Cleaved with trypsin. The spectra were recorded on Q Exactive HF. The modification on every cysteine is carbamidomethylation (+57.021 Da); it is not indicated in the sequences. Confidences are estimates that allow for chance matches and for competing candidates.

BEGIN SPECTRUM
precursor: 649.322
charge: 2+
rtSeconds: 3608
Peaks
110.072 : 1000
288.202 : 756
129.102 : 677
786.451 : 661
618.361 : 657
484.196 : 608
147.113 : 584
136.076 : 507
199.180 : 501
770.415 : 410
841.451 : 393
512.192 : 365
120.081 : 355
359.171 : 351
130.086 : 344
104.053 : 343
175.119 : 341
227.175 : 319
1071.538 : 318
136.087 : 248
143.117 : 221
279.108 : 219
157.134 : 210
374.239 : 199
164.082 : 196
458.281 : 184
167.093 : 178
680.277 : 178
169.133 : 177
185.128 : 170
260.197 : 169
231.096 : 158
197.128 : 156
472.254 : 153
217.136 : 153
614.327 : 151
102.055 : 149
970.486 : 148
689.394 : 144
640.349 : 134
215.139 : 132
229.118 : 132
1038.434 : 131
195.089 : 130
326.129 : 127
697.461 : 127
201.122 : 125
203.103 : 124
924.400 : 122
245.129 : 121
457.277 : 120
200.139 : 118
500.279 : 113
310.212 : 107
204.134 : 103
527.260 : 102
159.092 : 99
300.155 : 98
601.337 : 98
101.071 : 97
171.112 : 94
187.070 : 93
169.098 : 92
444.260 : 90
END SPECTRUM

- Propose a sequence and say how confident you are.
  ADMGHPAPFNLK
Estimated confidence: 0.99

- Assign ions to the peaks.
  147.11 y1; 260.20 y2; 374.24 y3; 618.36 y5; 689.39 y6; 786.45 y7; 187.07 b2; 512.19 b5; 680.28 b7; 924.40 b9; 1038.43 b10; 129.10 y1-H2O; 130.09 y1-NH3; 601.34 y5-NH3; 484.20 a5; 326.13 int(MGH); 359.17 int(PFN); 472.25 int(PFNL); 527.26 int(PAPFN); 104.05 imm M; 110.07 imm H; 120.08 imm F